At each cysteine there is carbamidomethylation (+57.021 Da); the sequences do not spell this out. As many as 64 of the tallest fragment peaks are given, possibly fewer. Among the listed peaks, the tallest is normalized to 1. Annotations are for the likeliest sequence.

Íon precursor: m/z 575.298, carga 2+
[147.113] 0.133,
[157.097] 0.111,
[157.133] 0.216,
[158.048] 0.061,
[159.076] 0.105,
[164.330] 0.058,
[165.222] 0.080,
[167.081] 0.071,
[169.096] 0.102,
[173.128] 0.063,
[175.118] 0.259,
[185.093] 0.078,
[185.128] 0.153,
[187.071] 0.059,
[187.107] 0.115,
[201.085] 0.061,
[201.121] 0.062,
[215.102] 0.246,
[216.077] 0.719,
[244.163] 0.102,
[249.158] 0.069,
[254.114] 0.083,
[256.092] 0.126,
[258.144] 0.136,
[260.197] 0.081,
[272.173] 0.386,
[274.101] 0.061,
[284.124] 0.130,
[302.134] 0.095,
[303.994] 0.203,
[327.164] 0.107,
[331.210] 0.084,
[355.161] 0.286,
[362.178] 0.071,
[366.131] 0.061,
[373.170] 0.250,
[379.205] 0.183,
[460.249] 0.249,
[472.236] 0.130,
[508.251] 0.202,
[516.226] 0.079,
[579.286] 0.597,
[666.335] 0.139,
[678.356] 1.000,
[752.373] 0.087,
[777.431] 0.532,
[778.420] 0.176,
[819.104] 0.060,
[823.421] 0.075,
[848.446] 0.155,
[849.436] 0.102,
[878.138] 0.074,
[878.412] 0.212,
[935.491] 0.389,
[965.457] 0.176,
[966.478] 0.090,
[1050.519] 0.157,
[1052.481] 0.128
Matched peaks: 175.118 is y1 | 379.205 is y3 | 508.251 is y4 | 579.286 is y5 | 678.356 is y6 | 777.431 is y7 | 935.491 is y9 | 1050.519 is y10 | 215.102 is b2 | 302.134 is b3 | 373.170 is b4 | 472.236 is b5 | 362.178 is y3-NH3 | 284.124 is b3-H2O | 355.161 is b4-H2O | 187.107 is a2 | 159.076 is SA internal | 201.085 is AE internal | 256.092 is DSA-H2O internal | 258.144 is SAV internal | 274.101 is DSA internal
Proposed peptide: VDSAVVAEFGR
Estimated probability: 0.99
Also possible: none
PTMs: none; Chemical formula: C50H80N14O17; From protein: COMM domain containing 2 (COMMD2, A0AAA9TLK0); Position in protein: 19-29; Residues whose order the peaks leave open: F9-G10

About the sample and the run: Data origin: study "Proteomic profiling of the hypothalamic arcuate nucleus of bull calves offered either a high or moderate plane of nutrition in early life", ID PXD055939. Biological source: Bos taurus. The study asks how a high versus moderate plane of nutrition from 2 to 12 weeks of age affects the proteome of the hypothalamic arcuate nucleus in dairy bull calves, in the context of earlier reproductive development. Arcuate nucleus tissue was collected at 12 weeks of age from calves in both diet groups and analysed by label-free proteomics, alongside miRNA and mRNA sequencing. Sample details: material: hypothalamic arcuate nucleus. Protein cleavage by trypsin. Tandem mass spectra were obtained on Q Exactive HF by means of HCD fragmentation.